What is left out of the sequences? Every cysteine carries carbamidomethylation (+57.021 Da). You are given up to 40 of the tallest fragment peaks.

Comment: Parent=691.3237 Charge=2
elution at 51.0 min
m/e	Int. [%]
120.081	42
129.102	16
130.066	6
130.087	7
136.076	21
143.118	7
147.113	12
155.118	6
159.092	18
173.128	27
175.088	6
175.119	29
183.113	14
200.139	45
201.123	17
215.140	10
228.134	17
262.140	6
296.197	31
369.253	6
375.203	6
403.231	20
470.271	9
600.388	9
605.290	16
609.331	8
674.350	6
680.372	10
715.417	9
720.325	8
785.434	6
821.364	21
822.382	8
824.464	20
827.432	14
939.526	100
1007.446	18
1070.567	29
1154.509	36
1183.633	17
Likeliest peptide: NIFWTDSN[Deamidated]LDR
Est. probability: 98%
Molecular formula: C61H88N16O21 | Calculated monoisotopic mass: 1380.6310 Da | Intensity explained: 38% | Backbone bonds with an ion: 6 of 10 | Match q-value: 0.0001 | From protein: Nidogen-1 (NID1, P14543) | Residues: 1034-1044 | Organism: Homo sapiens | Precursor neutral mass: 1380.633 Da
Assigned peaks: 120.081 (immonium F) | 159.092 (immonium W) | 175.119 (y1) | 200.139 (a2) | 228.134 (b2) | 375.203 (b3) | 403.231 (y3) | 605.290 (y5) | 821.364 (y7) | 1007.446 (y8) | 1154.509 (y9)

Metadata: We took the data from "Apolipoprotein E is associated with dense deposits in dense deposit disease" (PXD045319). Organism(s): Homo sapiens. Experimental condition: material: laser-microdissected glomeruli (FFPE kidney biopsy). The digestion used trypsin.